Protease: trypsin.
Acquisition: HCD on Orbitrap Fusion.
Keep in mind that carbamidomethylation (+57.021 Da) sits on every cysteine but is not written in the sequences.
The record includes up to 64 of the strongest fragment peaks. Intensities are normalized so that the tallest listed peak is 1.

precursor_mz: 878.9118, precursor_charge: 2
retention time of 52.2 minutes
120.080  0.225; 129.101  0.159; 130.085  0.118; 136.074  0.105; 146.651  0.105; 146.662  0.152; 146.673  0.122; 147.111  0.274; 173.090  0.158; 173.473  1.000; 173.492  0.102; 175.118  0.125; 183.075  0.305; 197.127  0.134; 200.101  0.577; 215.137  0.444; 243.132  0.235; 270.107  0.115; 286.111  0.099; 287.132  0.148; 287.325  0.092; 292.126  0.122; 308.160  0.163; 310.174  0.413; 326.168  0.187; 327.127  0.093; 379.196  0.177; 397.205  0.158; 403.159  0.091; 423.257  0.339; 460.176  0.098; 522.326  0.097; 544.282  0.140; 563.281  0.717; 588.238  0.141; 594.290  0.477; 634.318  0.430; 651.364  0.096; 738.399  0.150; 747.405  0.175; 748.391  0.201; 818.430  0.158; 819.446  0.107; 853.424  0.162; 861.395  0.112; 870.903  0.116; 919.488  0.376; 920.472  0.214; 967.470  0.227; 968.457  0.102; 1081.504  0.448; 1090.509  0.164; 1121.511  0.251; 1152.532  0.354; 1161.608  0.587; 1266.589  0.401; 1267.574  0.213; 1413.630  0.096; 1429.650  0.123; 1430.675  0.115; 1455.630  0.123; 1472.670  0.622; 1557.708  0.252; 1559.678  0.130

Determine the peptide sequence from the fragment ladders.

Given a precursor m/z of 878.9118 and a charge of 2+, the neutral mass equals 1755.809 Da.

Starting from water plus a proton (19.018), the y series reads from the C-terminus:
y1 147.111: +128.093 = K
y2 310.174: +163.063 = Y
y3 423.257: +113.083 = L/I
y4 522.326: +99.069 = V
y5 651.364: +129.038 = E
y6 738.399: +87.035 = S
y7 853.424: +115.025 = D
y8 967.470: +114.046 = N
y9 1081.504: +114.034 = N
y10 1152.532: +71.028 = A
y11 1266.589: +114.057 = N
y? 1557.708: +291.119 = a gap (could be Q + Y, in either order)
The whole peptide (MH+) lies 199.11 above the last y ion, matching a gap (could be A + Q, in either order)

b ladder, starting at 1.007 for a proton, read from the N-terminus:
b2 200.101: +199.094 = a gap (could be A + Q, in either order)
b3 287.132: +87.031 = S

From b 287.132, y 1266.589 and the neutral mass: 204.10 = a gap (could be F + G, in either order)

Partial sequence: [199.094]S[204.10]NANNDSEVLYK. Any L could be I.

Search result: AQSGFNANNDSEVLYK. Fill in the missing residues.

199.094 = AQ (calculated 199.096)
204.10 = GF (calculated 204.090)
The peptide's calculated mass is 1755.806 Da.

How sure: very strong
Fragment ions: 120.080 imm(F), 129.101 y1-H2O, 130.085 y1-NH3, 136.074 imm(Y), 147.111 y1, 183.075 b2-NH3, 200.101 b2, 270.107 b3-NH3, 287.132 b3, 292.126 int SGF, 310.174 y2, 327.127 b4-NH3, 423.257 y3, 522.326 y4, 588.238 b6-NH3, 651.364 y5, 738.399 y6, 853.424 y7, 967.470 y8, 1081.504 y9, 1152.532 y10, 1266.589 y11, 1557.708 y14